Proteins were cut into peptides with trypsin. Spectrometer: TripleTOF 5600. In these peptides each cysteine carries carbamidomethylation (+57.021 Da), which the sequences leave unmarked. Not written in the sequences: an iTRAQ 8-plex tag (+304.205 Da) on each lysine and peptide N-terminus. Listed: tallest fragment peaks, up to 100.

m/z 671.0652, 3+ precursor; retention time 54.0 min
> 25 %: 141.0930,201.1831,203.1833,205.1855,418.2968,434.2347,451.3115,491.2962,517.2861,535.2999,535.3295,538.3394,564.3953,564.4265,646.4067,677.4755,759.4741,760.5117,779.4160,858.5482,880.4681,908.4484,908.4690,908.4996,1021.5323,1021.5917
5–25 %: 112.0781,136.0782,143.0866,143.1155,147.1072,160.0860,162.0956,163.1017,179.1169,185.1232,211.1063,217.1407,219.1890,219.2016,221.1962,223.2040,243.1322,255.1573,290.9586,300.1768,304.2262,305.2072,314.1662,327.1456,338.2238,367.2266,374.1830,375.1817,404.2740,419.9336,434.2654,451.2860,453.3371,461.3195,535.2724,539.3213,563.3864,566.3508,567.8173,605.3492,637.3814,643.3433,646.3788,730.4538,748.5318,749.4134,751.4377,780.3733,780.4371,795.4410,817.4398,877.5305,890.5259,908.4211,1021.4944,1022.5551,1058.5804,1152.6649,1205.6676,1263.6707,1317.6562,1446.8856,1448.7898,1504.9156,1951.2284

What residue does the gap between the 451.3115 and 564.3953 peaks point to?
The residue matching the gap of 113.0838 is leucine or isoleucine (L/I), residue mass 113.0841.

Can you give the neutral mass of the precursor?
2010.174 Da. Working: subtract the proton mass 1.00728 from the m/z, then multiply by 3.

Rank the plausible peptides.
ETPFELIEALLK [firm]

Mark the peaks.
305.21 intact tag
314.17 internal-IEA
451.31 y1+
517.29 b2-H2O+
535.30 b2+
564.40 y2+
677.48 y3+
730.45 y10-NH3++
748.53 y4+
779.42 b4+
880.47 a5+
908.47 b5+
1021.53 b6+
1263.67 b8+

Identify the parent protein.
RNA helicase (DHX9, A0ABI7WE28), residues 632 to 643.

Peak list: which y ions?
y1, y2, y3 and y4.